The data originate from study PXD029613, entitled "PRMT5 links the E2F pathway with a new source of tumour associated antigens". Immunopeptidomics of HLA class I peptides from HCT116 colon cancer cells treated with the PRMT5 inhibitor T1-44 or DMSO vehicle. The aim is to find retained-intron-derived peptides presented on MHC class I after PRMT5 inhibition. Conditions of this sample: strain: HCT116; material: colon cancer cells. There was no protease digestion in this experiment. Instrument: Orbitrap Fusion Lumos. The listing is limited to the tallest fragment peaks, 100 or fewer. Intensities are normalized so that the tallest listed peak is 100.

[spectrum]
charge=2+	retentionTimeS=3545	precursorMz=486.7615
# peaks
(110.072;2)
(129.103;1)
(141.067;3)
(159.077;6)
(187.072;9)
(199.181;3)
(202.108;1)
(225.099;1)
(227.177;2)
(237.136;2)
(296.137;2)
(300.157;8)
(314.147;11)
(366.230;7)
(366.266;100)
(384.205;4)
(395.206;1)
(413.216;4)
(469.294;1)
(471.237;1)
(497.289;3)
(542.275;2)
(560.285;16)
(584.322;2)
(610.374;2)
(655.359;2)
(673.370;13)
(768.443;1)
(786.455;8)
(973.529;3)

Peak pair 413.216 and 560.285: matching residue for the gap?
Between the peaks lies a gap of 147.069, matching phenylalanine (F), for which the residue mass is 147.068.

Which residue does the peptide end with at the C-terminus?
A = alanine.

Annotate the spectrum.
314.147 -> y3, 413.216 -> y4, 560.285 -> y5, 673.370 -> y6, 786.455 -> y7, 187.072 -> b2, 300.157 -> b3, 296.137 -> y3-H2O, 395.206 -> y4-H2O, 542.275 -> y5-H2O, 655.359 -> y6-H2O, 768.443 -> y7-H2O, 159.077 -> a2, 384.205 -> internal FVH, 471.237 -> internal FVHS, 497.289 -> internal LFVH, 110.072 -> imm(H)

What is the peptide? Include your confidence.
GELLFVHSA
Probability correct: 99%

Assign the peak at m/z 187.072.
Identity of m/z 187.072: b2 - the first 2 residues (GE), charge 1+.

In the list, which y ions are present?
y3, y4, y5, y6 and y7.

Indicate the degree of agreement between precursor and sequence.
Calc. m/z 486.7611, error +0.8 ppm.